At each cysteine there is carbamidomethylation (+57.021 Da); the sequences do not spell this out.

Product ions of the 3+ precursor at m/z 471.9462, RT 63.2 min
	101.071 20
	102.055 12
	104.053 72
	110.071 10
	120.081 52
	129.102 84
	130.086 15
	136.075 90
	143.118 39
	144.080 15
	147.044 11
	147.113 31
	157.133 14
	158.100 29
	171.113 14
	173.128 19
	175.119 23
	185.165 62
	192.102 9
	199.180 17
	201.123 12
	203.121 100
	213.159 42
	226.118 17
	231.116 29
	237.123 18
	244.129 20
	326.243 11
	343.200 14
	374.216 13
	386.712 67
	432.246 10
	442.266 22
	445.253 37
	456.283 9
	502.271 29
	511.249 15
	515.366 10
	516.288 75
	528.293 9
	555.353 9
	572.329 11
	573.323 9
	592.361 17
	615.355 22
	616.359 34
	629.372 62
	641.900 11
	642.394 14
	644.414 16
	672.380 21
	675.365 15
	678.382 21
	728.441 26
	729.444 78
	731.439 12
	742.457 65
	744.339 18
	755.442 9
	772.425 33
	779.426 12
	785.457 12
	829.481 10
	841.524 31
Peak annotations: a2 203.121; y5 516.288; imm. M 104.053; y7 742.457; y6 629.372; y4 445.253; y8 841.524; b2 231.116; y1 175.119; internal-VVDK 442.266; b6 672.380; imm. Q 101.071; y11++ 592.361; internal-VDK 343.200; y3 374.216; b7 785.457; y12++ 641.900; internal-VIL 326.243; internal-DKVI 456.283
Peptide: MVVDKVILAAQAR, 99%
Mods: none
Theoretical neutral mass: 1412.8174 Da
Protein: DNA gyrase subunit B (gyrB, A0A139KTQ8)
Protein positions: 382-394
Residues the ladder does not order: V3-K5, Q11-A12

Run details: Enzymatic digestion was performed using trypsin. MS2 spectra: HCD, acquired on Orbitrap Exploris 480.